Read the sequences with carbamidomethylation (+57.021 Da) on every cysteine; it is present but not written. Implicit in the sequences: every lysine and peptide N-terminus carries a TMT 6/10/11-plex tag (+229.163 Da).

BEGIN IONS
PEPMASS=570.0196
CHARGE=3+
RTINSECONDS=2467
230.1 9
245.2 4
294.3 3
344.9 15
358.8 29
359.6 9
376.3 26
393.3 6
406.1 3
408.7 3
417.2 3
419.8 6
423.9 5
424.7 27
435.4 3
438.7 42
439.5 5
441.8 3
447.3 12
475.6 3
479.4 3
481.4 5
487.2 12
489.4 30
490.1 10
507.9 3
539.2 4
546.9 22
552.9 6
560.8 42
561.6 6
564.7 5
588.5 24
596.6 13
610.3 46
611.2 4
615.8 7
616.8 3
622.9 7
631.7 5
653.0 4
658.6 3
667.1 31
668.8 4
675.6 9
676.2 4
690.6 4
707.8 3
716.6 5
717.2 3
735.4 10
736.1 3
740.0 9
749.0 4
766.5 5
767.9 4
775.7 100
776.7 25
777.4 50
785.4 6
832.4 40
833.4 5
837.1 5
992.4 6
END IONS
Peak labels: b2++ (358.8); y1 (376.3); b3++ (438.7); b4++ (487.2); y2 (489.4); b5++ (560.8); y3 (588.5); b6++ (610.3); b7++ (667.1); b2 (716.6); y4 (735.4); y5 (832.4); y5 M+1 (833.4)
Peptide call: KECPFVIK [near certain, 99%]
Elemental formula: C71[13C]12H137N14[15N]3O18S | Calculated monoisotopic mass: 1707.0362 Da | Matched intensity: 42% | Backbone bonds with an ion: 6 of 7 | Observed mass: 1707.037 Da

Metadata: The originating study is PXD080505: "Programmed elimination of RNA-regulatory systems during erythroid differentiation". Organisms in this study: Homo sapiens and Mus musculus. Protease for the digest: trypsin. How were the ions fragmented? By CID. The fragment scans are low resolution (about ±0.5 m/z).